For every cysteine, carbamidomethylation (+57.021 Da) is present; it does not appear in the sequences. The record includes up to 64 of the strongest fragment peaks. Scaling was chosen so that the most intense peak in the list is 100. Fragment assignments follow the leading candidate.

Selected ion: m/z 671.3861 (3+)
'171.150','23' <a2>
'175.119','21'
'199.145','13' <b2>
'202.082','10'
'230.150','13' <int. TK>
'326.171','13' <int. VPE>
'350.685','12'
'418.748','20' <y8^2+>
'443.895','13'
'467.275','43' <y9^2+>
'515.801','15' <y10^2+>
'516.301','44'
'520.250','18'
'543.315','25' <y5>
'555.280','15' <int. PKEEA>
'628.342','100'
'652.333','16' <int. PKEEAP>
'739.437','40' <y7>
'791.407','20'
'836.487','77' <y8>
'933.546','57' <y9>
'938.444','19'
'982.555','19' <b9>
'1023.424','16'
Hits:
  VVTKPKEEAPPPPVPEVAK (90%)
Modified residues: none | Formula: C93H154N22O27 | Mass error: +0.5 ppm | Bond coverage: 6 of 18 | Protein's organism: Mus musculus | Order not shown by the fragments: T3-A9, P13-V14, P15-K19

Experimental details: The sample derives from Mus musculus. Laser microdissection of type I and II soleus fiber sarcoplasm; formic acid lysis, reduction/alkylation, tryptic digestion; ~200 ng peptides on UltiMate 3000 nano LC coupled to Q Exactive, label-free DDA; Mascot search, spectral counting. Proteolysis was carried out with trypsin. The experiment used Q Exactive as its mass spectrometer.